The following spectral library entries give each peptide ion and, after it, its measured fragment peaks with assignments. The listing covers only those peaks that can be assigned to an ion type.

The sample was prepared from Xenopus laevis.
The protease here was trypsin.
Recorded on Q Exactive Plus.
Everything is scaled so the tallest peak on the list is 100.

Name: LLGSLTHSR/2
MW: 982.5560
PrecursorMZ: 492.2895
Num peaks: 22
74.061 2 imm. T
86.097 100 imm. L/I
110.072 3 imm. H
143.118 2 internal LG-28
171.112 2 internal LG
175.118 7 y1
199.180 47 a2
227.175 8 b2
262.150 2 y2
307.174 2 y5^2
341.684 2 y6-18^2
350.690 2 y6^2
379.200 6 y7^2
399.211 3 y3
426.738 2 y8-18^2
435.743 8 y8^2
500.260 13 y4
613.336 3 y5
739.383 3 y7-18
740.366 2 y7-17
757.393 56 y7
870.479 9 y8
Probability correct: 0.90

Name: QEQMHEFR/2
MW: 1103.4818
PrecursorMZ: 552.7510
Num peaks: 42
84.045 39 imm. E-18
101.071 64 a1
102.055 8 imm. E
104.053 7 imm. M
110.072 48 imm. H
112.087 6 imm. R-17
158.092 10 y1-17
175.119 41 y1
230.113 17 a2
240.097 38 b2-18
241.081 26 b2-17
258.108 23 b2
267.108 11 internal HE
269.107 5 internal MH
294.648 31 y4^2
305.160 5 y2-17
322.187 88 y2
360.167 10 y5^2
368.156 18 b3-18
369.139 52 b3-17
383.154 4 b6-18^2
386.166 10 b3
415.192 17 y6-18^2
415.685 25 y6-17^2
424.194 5 y6^2
433.219 7 y3-18
451.229 57 y3
479.713 9 y7-18^2
499.196 6 b4-18
543.742 88 precursor-18^2
544.238 100 precursor-17^2
571.260 5 y4-17
588.288 87 y4
636.258 5 b5-18
637.241 11 b5-17
719.328 50 y5
765.296 7 b6-18
766.285 9 b6-17
829.373 6 y6-18
830.359 14 y6-17
847.385 49 y6
976.429 12 y7
Probability correct: 0.90

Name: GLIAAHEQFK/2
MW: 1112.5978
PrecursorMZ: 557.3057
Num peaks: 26
84.081 13 imm. K-17
86.097 100 imm. L/I
110.071 11 imm. H
120.081 9 imm. F
129.102 13 y1-18
130.086 3 y1-17
143.118 31 a2
147.112 9 y1
157.133 3 internal IA-28
171.113 20 b2
185.128 3 internal IA
284.195 15 b3
294.180 3 y2
344.672 8 y5^2
355.235 4 b4
380.193 3 y6^2
409.185 3 internal AAHE
415.710 9 y7^2
422.238 4 y3
472.249 15 y8^2
551.281 11 y4
688.341 18 y5
759.375 18 y6
820.434 3 b8
830.410 33 y7
943.494 11 y8
Probability correct: 0.99